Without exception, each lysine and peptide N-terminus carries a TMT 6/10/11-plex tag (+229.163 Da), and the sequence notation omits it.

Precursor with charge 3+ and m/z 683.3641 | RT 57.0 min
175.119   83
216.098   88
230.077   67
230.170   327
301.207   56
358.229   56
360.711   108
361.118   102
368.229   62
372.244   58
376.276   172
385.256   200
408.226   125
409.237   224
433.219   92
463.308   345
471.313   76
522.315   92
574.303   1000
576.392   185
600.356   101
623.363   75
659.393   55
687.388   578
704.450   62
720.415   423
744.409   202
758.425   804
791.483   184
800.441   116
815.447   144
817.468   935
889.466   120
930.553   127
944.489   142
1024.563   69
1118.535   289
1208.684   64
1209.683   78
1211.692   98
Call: AASDIAMNDLPPTHPIR - high, 99%
Modifications: only the fixed ones | Formula: C86[13C]4H147N24[15N]O27S | Calculated mass: 2047.0723 Da | Precursor error: -0.9 ppm | Bonds covered: 13 of 16 | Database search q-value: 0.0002 | Precursor neutral mass: 2047.070 Da
Fragment matches:
y(1)	175.119
int(ND)	230.077
intact tag	230.170
b(1)	301.207
y(6)²⁺	360.711
int(MND)	361.118
y(3)-NH3	368.229
b(2)	372.244
y(3)	385.256
y(7)²⁺	409.237
int(PPTH)	433.219
y(4)	522.315
b(4)	574.303
y(5)	623.363
a(5)	659.393
b(5)	687.388
y(6)	720.415
b(6)	758.425
y(7)-NH3	800.441
y(7)	817.468
b(7)	889.466
y(8)	930.553
b(9)	1118.535

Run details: This one is from Drosophila melanogaster. Recorded for this sample: run type: fraction series; strain: w1118; material: thorax (skeletal muscle), male; mixed conditions: age 1 week and 8 weeks; fraction: 11. Protease for the digest: trypsin. Fragmentation was carried out by HCD, with Orbitrap Fusion as the instrument.